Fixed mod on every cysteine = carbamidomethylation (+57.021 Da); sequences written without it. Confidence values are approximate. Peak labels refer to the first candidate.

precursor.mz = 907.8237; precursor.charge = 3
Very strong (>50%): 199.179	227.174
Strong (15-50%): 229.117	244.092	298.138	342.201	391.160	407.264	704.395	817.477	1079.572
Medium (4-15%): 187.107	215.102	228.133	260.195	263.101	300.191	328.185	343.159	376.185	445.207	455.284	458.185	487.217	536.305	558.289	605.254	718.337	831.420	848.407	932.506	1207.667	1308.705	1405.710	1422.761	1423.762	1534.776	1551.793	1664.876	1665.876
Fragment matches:
internal-DV-CO 187.107
a2 199.179
internal-DV 215.102
b2 227.174
internal-VQ 228.133
internal-LD 229.117
internal-QD 244.092
y2 260.195
internal-DF 263.101
internal-PAE 298.138
internal-LDV 328.185
internal-LLD 342.201
internal-DVQ 343.159
internal-DFL 376.185
internal-QDF 391.160
y3 407.264
internal-PAEF 445.207
b4 455.284
internal-DVQD 458.185
y4 536.305
internal-PAEFL 558.289
y6 704.395
y7 817.477
y8 932.506
y9 1079.572
y10 1207.667
y11 1308.705
y12 1422.761
y12 isotope 1423.762
y13-NH3 1534.776
y13 1551.793
y14 1664.876
y14 isotope 1665.876
Sequence: LLLDVQDFLIENTKFDLPAEFLK
ID confidence: very high
Mods: none; Elemental formula: C129H201N27O37; Error: -6.8 ppm; Species: Flavobacterium johnsoniae; Precursor neutral mass: 2720.449 Da; Order not fixed by the main ion series: L3-D4, V5-L9, P18-A19, L22-K23

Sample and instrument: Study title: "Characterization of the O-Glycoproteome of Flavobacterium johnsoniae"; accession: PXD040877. Organism of origin: Flavobacterium johnsoniae UW101. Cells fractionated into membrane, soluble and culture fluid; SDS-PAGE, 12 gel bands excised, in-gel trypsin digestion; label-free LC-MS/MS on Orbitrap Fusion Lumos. Recorded for this sample: strain: UW101; material: soluble fraction; extract: SDS-PAGE gel bands, trypsin digest. Proteolytic enzyme: trypsin. Instrument | Orbitrap Fusion Lumos.